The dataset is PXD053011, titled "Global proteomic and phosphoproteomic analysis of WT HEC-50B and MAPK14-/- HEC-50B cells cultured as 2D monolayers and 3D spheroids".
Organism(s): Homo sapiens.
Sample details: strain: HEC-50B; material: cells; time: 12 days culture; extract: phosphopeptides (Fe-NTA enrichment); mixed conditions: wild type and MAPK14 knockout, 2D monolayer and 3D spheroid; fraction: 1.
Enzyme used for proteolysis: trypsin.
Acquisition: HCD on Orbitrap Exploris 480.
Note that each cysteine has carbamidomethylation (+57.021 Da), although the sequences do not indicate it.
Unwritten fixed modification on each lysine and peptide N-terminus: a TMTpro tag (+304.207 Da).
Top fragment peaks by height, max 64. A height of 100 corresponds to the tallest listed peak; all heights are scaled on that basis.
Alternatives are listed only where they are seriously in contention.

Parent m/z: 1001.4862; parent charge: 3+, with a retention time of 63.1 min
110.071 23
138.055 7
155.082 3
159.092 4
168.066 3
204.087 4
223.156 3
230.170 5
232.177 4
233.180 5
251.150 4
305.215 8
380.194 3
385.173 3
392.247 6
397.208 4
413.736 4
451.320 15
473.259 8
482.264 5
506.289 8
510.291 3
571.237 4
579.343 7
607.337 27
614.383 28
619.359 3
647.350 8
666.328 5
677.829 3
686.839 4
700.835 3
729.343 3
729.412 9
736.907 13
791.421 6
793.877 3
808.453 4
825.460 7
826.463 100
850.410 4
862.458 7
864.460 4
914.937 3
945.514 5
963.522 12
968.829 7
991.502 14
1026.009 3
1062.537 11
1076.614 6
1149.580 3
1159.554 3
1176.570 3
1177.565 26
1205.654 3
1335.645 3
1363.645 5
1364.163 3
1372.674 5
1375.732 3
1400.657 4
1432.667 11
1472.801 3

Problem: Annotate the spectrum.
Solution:
| m/z | ion |
|---|---|
| 451.32 | y1 |
| 614.38 | y2 |
| 729.41 | y3 |
| 826.46 | y4 |
| 413.74 | y4^2 |
| 963.52 | y5 |
| 482.26 | y5^2 |
| 1076.61 | y6 |
| 1205.65 | y7 |
| 1472.80 | y10 |
| 736.91 | y10^2 |
| 392.25 | b1 |
| 506.29 | b2 |
| 607.34 | b3 |
| 791.42 | b5 |
| 862.46 | b6 |
| 991.50 | b7 |
| 1062.54 | b8 |
| 1177.57 | b9 |
| 1363.65 | b10 |
| 808.45 | y4-18 |
| 945.51 | y5-18 |
| 473.26 | y5-18^2 |
| 864.46 | y12-98^2 |
| 1149.58 | y18-98^2 |
| 1159.55 | b9-18 |
| 1432.67 | b11-98 |
| 579.34 | a3 |
| 1335.65 | a10 |
| 968.83 | parent-98^3 |
| 155.08 | internal PG |
| 223.16 | internal LH-28 |
| 251.15 | internal LH |
| 380.19 | internal ELH |
| 385.17 | internal PSAE |
| 397.21 | internal PGLE |
| 510.29 | internal PGLEL |
| 571.24 | internal PSAEAD |
| 647.35 | internal PGLELH |
| 110.07 | immonium H |
| 159.09 | immonium W |
| 305.22 | whole tag |

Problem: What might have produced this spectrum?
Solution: SNTPSAEADWS[Phospho]PGLELHPDYK (99%)

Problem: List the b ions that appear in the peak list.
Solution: b1, b2, b3, b5, b6, b7, b8, b9 and b10.